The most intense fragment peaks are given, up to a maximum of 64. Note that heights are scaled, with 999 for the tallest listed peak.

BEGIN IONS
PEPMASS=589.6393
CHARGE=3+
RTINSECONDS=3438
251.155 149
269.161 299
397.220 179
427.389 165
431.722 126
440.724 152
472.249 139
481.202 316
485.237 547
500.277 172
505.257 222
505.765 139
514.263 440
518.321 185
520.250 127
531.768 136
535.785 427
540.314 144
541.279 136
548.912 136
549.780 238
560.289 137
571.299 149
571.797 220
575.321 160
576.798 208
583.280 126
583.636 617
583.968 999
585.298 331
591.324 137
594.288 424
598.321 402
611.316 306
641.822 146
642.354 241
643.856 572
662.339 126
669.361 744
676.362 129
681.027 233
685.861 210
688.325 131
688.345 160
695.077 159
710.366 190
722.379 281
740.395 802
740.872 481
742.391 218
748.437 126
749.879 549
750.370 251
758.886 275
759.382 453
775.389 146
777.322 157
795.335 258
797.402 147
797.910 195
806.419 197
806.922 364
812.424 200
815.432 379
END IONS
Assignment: HLDDLKGTFAALSELH
Confidence: very high, 99%
Modified residues: none | Monoisotopic mass: 1765.8999 Da | Species: Bos taurus | Order taken from the database: G7-T8, S13-E14
What each peak is: 269.161 = y2; 485.237 = y4; 598.321 = y5; 669.361 = y6; 740.395 = y7; 643.856 = y12++; 758.886 = y14++; 815.432 = y15++; 251.155 = b2; 481.202 = b4; 594.288 = b5; 722.379 = b6; 440.724 = b8++; 514.263 = b9++; 549.780 = b10++; 585.298 = b11++; 749.879 = b14++; 806.419 = b15++; 750.370 = y14-NH3++; 806.922 = y15-NH3++; 431.722 = b8-H2O++; 505.257 = b9-H2O++; 541.279 = b10-NH3++; 576.798 = b11-NH3++; 676.362 = b13-H2O++; 740.872 = b14-H2O++; 797.402 = b15-H2O++; 797.910 = b15-NH3++; 583.636 = p-H2O+++; 583.968 = p-NH3+++; 759.382 = y14++ iso1

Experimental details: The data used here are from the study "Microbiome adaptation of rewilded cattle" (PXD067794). The specimen is from Bos taurus. Experimental condition: material: feces; setting: rewilded free-ranging herd, forest and coastal foraging; extract: microbial cell protein, in-gel tryptic digest. The peptides come from proteins digested with trypsin. Mass spectrometer: timsTOF Pro.